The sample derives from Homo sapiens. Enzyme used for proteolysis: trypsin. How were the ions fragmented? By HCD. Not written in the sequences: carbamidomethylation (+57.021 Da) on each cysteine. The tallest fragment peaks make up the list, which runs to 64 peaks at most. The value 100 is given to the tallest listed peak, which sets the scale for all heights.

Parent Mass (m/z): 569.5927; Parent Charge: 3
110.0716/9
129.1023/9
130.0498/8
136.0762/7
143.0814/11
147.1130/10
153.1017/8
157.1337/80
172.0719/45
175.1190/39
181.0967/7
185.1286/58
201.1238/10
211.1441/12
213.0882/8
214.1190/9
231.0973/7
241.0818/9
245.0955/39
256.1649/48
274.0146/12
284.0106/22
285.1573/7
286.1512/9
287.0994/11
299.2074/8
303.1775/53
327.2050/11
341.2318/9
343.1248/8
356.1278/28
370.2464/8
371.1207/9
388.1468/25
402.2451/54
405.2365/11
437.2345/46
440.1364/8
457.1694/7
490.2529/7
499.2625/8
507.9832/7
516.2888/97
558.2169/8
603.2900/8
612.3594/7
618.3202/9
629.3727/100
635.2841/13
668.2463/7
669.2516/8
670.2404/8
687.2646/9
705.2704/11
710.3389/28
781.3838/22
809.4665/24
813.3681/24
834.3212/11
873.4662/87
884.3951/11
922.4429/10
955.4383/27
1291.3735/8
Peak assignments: 175.1190 is y1; 303.1775 is y2; 402.2451 is y3; 516.2888 is y4; 629.3727 is y5; 873.4662 is y7; 437.2345 is y7^2; 172.0719 is b2; 287.0994 is b3; 388.1468 is b4; 705.2704 is b7; 286.1512 is y2-NH3; 499.2625 is y4-NH3; 809.4665 is y7-CH4SO; 405.2365 is y7-CH4SO^2; 371.1207 is b4-NH3; 457.1694 is b5-H2O; 558.2169 is b6-H2O; 687.2646 is b7-H2O; 213.0882 is internal TE-H2O; 214.1190 is internal NV; 231.0973 is internal TE; 245.0955 is internal PM(ox); 327.2050 is internal LNV
Suggested sequence: NGDTSTEEPM(ox)LNVQR (near certain)
Modifications: oxidation on M10
Error: -0.9 ppm
Explained intensity: 54%
Source protein: Small ribosomal subunit protein mS34 (MRPS34, P82930)
Taxon: Homo sapiens
Order not fixed by the main ion series: N1-G2, S5-E7, P9-M10